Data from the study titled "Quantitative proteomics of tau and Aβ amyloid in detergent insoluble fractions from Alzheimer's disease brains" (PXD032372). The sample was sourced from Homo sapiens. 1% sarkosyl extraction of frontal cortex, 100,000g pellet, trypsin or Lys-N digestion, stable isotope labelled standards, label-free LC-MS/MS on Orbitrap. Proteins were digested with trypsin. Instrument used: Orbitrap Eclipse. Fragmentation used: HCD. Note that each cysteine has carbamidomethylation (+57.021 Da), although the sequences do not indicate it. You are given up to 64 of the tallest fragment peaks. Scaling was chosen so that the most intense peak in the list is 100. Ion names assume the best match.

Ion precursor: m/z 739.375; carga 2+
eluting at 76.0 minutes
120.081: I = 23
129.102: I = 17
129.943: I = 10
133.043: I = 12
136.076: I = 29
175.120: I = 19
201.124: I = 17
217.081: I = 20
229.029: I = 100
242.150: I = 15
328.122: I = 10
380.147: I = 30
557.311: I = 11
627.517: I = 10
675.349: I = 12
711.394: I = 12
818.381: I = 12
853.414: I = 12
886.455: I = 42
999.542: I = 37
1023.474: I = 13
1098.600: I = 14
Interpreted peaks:
175.120,y1+
557.311,y4+
886.455,y7+
999.542,y8+
1098.600,y9+
217.081,b2+
380.147,b3+
136.076,Y immonium
Best candidate: SEYVITNNPWVR
Chance of being right: 99%
Other candidates: none
Modifications: none
Monoisotopic mass: 1476.7361 Da
Matched intensity: 42%
Cleavages seen: 6 of 11
Protein's organism: Homo sapiens
Observed mass: 1476.735 Da
Residues the ladder does not order: S1-E2, T6-N8, P9-V11